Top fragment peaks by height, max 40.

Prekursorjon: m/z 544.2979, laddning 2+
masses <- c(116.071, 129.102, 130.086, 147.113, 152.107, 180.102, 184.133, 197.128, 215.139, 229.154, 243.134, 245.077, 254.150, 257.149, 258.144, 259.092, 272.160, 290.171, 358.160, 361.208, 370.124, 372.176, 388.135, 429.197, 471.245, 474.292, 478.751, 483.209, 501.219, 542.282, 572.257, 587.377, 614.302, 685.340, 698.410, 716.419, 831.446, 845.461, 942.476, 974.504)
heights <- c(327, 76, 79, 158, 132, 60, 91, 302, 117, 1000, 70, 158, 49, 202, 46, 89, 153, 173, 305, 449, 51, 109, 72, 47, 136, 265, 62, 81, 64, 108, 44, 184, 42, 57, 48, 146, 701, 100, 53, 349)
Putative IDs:
* LE(+14.02)DELLAE(+14.02)K	0.85
Modifications: methylation on E2 and methylation on E8; Mass error: +0.4 ppm; Intensity explained: 79%; Order taken from the database: none
Peaks accounted for: {"y1 +K": 147.113, "y2 +E(+14.02)": 290.171, "y3 +A": 361.208, "y4 +L": 474.292, "y5 +L": 587.377, "y6 +E": 716.419, "y7 +D": 831.446, "y8 +E(+14.02)": 974.504, "b2 +LE(+14.02)": 257.149, "b3 +D": 372.176, "b4 +E": 501.219, "b5 +L": 614.302, "y1-H2O": 129.102, "y1-NH3": 130.086, "y2-H2O": 272.160, "y6-H2O": 698.410, "y8-H2O++": 478.751, "b4-H2O": 483.209, "a2": 229.154, "internal-EL-CO": 215.139, "internal-EL": 243.134, "internal-DE": 245.077, "internal-E(+14.02)D": 259.092, "internal-DEL": 358.160, "internal-E(+14.02)DE-H2O": 370.124, "internal-E(+14.02)DE": 388.135, "internal-DELL": 471.245}

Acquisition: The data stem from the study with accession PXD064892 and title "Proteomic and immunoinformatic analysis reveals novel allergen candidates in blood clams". Digestion was done with trypsin. Instrument | Orbitrap Exploris 240.